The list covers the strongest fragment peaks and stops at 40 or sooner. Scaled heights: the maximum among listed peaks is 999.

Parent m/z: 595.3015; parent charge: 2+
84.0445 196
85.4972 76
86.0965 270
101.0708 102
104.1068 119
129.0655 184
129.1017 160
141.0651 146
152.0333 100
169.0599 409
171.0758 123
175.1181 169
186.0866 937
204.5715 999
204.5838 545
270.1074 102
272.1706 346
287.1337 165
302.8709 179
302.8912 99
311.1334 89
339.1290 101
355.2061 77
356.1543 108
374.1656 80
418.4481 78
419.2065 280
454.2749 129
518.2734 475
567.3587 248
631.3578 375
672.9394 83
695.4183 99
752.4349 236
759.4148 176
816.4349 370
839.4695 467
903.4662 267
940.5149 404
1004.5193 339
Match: GQTSGQIVM(+15.99)PR, almost certain, 99%
PTMs: oxidation on M9
Chemical formula: C48H84N16O17S
Precursor mass error: -3.1 ppm
Share of listed intensity explained: 69%
Neutral mass: 1188.588 Da
Order not fixed by the main ion series: G1-Q2
Assignments: 186.0866 b2, 518.2734 y4, 839.4695 y8-CH4SO, 169.0599 b2-NH3, 940.5149 y9-CH4SO, 631.3578 y5, 816.4349 y7, 272.1706 y2, 1004.5193 y9, 419.2065 y3, 86.0965 L/I immonium, 903.4662 y8, 567.3587 y5-CH4SO, 752.4349 y7-CH4SO, 84.0445 Q-NH3 immonium, 759.4148 y6, 175.1181 y1, 287.1337 b3, 454.2749 y4-CH4SO, 356.1543 b4-H2O, 101.0708 Q immonium, 270.1074 b3-NH3, 695.4183 y6-CH4SO, 374.1656 b4, 355.2061 y3-CH4SO

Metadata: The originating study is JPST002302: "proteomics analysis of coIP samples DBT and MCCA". This sample is of Mus musculus origin. Experimental condition: genotype: wild type; treatment: anti-DBT antibody pull-down. Peptides were produced with trypsin as the protease. Acquisition: HCD on Q Exactive.